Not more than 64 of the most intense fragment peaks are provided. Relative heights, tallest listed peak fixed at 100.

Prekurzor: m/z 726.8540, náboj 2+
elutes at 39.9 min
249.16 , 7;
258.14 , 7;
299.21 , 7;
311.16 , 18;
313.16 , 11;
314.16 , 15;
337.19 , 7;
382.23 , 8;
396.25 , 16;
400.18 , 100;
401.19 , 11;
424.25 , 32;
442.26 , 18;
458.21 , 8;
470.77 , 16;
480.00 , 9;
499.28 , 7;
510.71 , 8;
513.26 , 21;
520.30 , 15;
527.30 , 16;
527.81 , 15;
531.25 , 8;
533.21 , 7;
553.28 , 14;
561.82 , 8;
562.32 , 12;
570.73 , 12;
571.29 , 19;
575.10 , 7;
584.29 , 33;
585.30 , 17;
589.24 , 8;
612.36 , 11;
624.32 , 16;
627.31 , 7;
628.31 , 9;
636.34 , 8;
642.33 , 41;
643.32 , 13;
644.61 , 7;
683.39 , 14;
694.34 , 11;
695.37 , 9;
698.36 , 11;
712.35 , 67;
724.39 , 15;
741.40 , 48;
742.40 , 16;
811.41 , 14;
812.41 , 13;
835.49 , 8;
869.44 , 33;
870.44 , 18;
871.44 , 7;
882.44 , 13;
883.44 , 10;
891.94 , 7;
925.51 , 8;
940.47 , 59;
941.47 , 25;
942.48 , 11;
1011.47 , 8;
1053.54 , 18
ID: EQAIEAVQAISM[Oxidation]F (confident)
Chemical formula: C63H101N15O22S | Source protein: Myelin expression factor 2 (MYEF2, Q9P2K5) | Location: 281-293 | Order taken from the database: E1-Q2, A3-I4, M12-F13
Ions assigned: 400.18 y3, 712.35 y6, 940.47 b9, 741.40 b7, 642.33 b6, 584.29 y5, 869.44 b8, 424.25 b4-H2O, 941.47 b9 iso1, 513.26 y4, 571.29 b5, 442.26 b4, 870.44 b8 iso1, 1053.54 b10, 311.16 b3-H2O, 585.30 y5 iso1, 742.40 b7 iso1, 624.32 b6-H2O, 724.39 b7-NH3, 553.28 b5-H2O, 811.41 y7, 882.44 y8, 643.32 b6 iso1, 694.34 y6-H2O, 313.16 y2, 401.19 y3 iso1, 1011.47 y9, 258.14 b2

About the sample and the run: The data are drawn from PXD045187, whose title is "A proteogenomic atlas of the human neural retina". The sample derives from Homo sapiens. Conditions of this sample: material: neural retina; clinical group: healthy (no visual impairment). For digestion, chymotrypsin was used. Run on timsTOF Pro 2. Fragment masses are of low resolution, good to about 0.5 m/z.